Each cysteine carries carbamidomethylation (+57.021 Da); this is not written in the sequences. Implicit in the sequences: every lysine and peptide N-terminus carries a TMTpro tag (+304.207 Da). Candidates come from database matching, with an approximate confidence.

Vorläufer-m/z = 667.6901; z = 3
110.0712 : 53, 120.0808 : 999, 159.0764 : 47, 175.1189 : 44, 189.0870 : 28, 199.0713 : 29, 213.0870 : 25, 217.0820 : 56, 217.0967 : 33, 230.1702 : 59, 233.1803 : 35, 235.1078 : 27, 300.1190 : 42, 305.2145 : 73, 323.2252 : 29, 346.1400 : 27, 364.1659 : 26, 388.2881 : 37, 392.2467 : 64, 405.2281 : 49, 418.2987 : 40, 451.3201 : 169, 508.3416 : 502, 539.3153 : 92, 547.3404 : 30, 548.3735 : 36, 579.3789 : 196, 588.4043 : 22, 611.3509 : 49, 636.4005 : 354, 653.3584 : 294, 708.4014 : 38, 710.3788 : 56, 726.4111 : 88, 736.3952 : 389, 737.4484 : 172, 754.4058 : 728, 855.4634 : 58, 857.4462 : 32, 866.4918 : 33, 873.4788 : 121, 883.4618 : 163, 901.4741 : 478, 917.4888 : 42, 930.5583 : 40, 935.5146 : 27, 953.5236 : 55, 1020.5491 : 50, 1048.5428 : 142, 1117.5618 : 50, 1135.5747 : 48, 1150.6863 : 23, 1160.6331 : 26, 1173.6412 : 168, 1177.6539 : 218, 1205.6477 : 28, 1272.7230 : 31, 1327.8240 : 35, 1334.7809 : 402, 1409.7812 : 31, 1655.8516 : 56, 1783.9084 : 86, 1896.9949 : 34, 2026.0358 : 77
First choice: SFNTFFSETGAGK
Probability correct: 99%
Modifications: only the fixed ones
Chemical formula: C79[13C]14H139N17[15N]4O27
Calculated monoisotopic mass: 2000.0500 Da
Precursor mass error: -0.8 ppm
Intensity explained: 73%
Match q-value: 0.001
Precursor neutral mass: 2000.048 Da
Termini: one end was not made by the enzyme
Identified fragments: y1 at 451.32, y2 at 508.34, y3 at 579.38, y4 at 636.40, y5 at 737.45, y6 at 866.49, y7 at 953.52, b1 at 392.25, b2 at 539.32, b3 at 653.36, b4 at 754.41, b5 at 901.47, b6 at 1048.54, b7 at 1135.57, y7-H2O at 935.51, b4-H2O at 736.40, b5-H2O at 883.46, b7-H2O at 1117.56, a4 at 726.41, a5 at 873.48, a6 at 1020.55, internal-TG at 159.08, internal-SE-CO at 189.09, internal-SE-H2O at 199.07, internal-SE at 217.08, internal-FS-H2O at 217.10, internal-FS at 235.11, imm. F at 120.08, cleaved tag at 305.21

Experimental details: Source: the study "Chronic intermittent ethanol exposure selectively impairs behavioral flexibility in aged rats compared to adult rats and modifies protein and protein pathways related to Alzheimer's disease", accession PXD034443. Source organism: Rattus norvegicus. Conditions of this sample: material: hippocampus; time: aged (70 weeks old at start); tmt mix: ethanol gavage and water gavage rats; fraction: 12. Digestion of the proteins employed trypsin. Instrument | Q Exactive HF.